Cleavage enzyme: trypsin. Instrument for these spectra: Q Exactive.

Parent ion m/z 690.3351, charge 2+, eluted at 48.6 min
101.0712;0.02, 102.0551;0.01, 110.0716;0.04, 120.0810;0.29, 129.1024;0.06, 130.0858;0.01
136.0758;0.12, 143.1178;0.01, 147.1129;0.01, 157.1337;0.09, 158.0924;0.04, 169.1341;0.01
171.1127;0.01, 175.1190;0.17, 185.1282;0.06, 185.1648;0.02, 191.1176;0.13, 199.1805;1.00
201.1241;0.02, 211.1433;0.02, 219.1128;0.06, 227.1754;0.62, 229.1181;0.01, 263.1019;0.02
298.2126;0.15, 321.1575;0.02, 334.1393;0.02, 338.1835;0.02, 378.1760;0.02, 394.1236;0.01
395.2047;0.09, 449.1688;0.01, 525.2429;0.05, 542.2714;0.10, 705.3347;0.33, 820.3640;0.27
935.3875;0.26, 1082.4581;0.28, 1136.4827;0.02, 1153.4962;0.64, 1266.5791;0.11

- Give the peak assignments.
  175.1190 y(1) +R; 338.1835 y(2) +Y; 395.2047 y(3) +G; 542.2714 y(4) +F; 705.3347 y(5) +Y; 820.3640 y(6) +D; 935.3875 y(7) +D; 1082.4581 y(8) +F; 1153.4962 y(9) +A; 1266.5791 y(10) +L; 227.1754 b(2) +IL; 298.2126 b(3) +A; 158.0924 y(1)-NH3; 321.1575 y(2)-NH3; 378.1760 y(3)-NH3; 525.2429 y(4)-NH3; 199.1805 a(2); 157.1337 LA-CO internal; 185.1282 LA internal; 191.1176 AF-CO internal; 219.1128 AF internal; 263.1019 FD internal; 334.1393 AFD internal; 394.1236 DDY internal; 449.1688 AFDD internal; 120.0810 Imm-F; 136.0758 Imm-Y

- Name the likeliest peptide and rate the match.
  ILAFDDYFGYR, probability 99%